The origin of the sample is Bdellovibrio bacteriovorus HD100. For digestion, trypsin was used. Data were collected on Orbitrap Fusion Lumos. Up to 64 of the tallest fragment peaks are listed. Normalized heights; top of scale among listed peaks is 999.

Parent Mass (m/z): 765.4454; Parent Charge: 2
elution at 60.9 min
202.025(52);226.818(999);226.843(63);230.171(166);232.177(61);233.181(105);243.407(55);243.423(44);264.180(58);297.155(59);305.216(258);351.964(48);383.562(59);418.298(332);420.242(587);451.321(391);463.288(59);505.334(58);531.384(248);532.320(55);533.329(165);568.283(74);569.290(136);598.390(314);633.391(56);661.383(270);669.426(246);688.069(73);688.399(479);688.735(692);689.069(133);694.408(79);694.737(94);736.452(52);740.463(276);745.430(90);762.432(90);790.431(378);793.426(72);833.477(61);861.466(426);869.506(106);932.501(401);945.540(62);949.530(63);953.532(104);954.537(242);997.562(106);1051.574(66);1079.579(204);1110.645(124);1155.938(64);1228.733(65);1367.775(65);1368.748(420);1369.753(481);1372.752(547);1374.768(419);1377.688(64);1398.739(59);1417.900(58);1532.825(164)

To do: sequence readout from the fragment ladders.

The precursor sits at m/z 765.4454 with charge 2+, so the neutral mass is 1528.876 Da.

Take water plus a proton (19.018) as the start and read the y series from the C-terminus:
y1 451.321: +432.303 = K(+304.21)
y2 598.390: +147.069 = F
y3 669.426: +71.036 = A
y4 740.463: +71.037 = A
y5 869.506: +129.043 = E
y6 997.562: +128.056 = Q
y7 1110.645: +113.083 = L/I
From the last y ion to the intact peptide (MH+): 419.24 = D with the terminal +304.21

The b series goes from the N-terminus, and its starting value is a proton (1.007):
b1 420.242: +419.235 = D with the terminal +304.21
b2 533.329: +113.087 = L/I
b3 661.383: +128.054 = Q
b4 790.431: +129.048 = E
b5 861.466: +71.035 = A
b6 932.501: +71.035 = A
b7 1079.579: +147.078 = F
Last b -> MH+ - H2O (whole peptide): 432.29 = K(+304.21)

Assigned peptide [TMTpro]-DIQEAAFK[TMTpro], theoretical mass 1528.875 Da. Telling L from I takes more than these masses.

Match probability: 0.99
Peak assignments: b1 = 420.242; b5 = 861.466; b6 = 932.501; y1 = 451.321; b4 = 790.431; y2 = 598.390; y4 = 740.463; b3 = 661.383; cleaved tag = 305.216; y3 = 669.426; b7 = 1079.579; b2 = 533.329; y7 = 1110.645; y5 = 869.506; y6 = 997.562; a4 = 762.432; a7 = 1051.574; a2 = 505.334; a3 = 633.391